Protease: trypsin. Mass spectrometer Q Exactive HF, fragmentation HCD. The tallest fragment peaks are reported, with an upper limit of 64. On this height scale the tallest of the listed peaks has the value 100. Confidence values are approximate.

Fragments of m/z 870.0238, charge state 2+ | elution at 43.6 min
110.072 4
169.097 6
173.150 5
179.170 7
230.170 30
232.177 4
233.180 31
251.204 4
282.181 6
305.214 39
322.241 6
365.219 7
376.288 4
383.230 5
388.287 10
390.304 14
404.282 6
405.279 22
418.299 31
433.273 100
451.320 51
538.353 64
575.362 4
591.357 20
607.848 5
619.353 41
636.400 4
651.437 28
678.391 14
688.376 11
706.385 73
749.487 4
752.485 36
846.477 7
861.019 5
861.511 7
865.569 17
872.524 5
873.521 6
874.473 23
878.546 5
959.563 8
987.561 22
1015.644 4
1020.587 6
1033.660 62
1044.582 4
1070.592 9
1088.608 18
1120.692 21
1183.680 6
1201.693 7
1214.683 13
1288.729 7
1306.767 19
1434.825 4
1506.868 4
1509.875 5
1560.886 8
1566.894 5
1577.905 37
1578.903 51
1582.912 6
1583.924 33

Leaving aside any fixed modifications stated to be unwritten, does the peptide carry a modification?
Yes. What should be reported: a TMTpro tag on the N-terminus and a TMTpro tag on K10.

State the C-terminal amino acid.
Lysine, symbol K.

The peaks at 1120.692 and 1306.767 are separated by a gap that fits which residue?
The gap amounts to 186.075; the matching residue is tryptophan (W) at residue mass 186.079.

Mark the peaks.
451.320 is y1 +K[+304.2071], 538.353 is y2 +S, 651.437 is y3 +I, 752.485 is y4 +T, 865.569 is y5 +L, 1033.660 is y7 +PA, 1120.692 is y8 +S, 1306.767 is y9 +W, 433.273 is b1 +[+304.2071]-Q, 619.353 is b2 +W, 706.385 is b3 +S, 874.473 is b5 +PA, 987.561 is b6 +L, 1088.608 is b7 +T, 1201.693 is b8 +I, 1288.729 is b9 +S, 1015.644 is y7-H2O, 688.376 is b3-H2O, 1070.592 is b7-H2O, 1183.680 is b8-H2O, 405.279 is a1, 591.357 is a2, 678.391 is a3, 846.477 is a5, 959.563 is a6, 861.019 is precursor-H2O++, 861.511 is precursor-NH3++, 169.097 is int. PA, 282.181 is int. PAL, 383.230 is int. PALT, 305.214 is cleaved tag

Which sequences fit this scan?
[+304.2071]-QWSPALTISK[+304.2071]
Estimated confidence: 99%

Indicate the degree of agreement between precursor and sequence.
We calculate m/z 870.0210, so the error is +3.2 ppm.